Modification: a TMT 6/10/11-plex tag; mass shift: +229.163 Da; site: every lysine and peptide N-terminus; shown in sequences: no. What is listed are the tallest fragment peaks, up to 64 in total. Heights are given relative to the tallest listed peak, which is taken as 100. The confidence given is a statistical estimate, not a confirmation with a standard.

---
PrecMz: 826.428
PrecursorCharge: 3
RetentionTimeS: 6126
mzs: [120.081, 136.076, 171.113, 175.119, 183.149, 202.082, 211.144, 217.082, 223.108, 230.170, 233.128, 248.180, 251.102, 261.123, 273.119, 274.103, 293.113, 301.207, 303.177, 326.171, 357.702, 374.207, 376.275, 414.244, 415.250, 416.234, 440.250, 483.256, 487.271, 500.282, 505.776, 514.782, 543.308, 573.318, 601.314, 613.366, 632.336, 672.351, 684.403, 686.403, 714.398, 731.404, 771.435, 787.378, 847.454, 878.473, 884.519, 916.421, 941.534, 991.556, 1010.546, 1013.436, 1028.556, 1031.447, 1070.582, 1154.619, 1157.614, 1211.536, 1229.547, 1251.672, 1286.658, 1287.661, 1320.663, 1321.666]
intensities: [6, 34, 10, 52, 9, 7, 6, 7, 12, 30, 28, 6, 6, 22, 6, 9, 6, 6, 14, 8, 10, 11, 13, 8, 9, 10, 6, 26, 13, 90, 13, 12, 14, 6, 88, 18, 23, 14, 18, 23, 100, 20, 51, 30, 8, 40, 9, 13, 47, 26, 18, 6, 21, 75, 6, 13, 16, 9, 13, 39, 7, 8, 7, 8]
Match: GEANLLNSYESEGISAIPLDR
Reliability: 99%
Molecular formula: C104[13C]4H174N27[15N]O38
Cleavages seen: 14 of 20
Measured neutral mass: 2476.262 Da
Order not shown by the fragments: G1-E2, L6-S8, E12-G13, P18-D20
Ions assigned:
136.076	imm(Y)
171.113	internal-GI
175.119	y_1+
183.149	internal-IP-CO
202.082	internal-NS
211.144	internal-IP
217.082	internal-ES
223.108	internal-SY-CO
230.170	cleaved tag
251.102	internal-SY
273.119	y_2-NH3+
274.103	internal-SEG
293.113	internal-YE
326.171	internal-PLD
416.234	b_2+
483.256	y_4-NH3+
487.271	b_3+
500.282	y_4+
573.318	a_4+
601.314	b_4+
613.366	y_5+
684.403	y_6+
686.403	a_5+
714.398	b_5+
771.435	y_7+
884.519	y_8+
1010.546	b_8-H2O+
1028.556	b_8+
1070.582	y_10+
1157.614	y_11+
1286.658	y_12+
1287.661	y_12+ M+1
1320.663	b_10+
1321.666	b_10+ M+1

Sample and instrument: Derived from Drosophila melanogaster. Sample details: run type: fraction series; strain: w1118; material: thorax (skeletal muscle), male; mixed conditions: age 1 week and 8 weeks; fraction: 8. Protein cleavage by trypsin. Instrument = Orbitrap Fusion; fragmentation = HCD.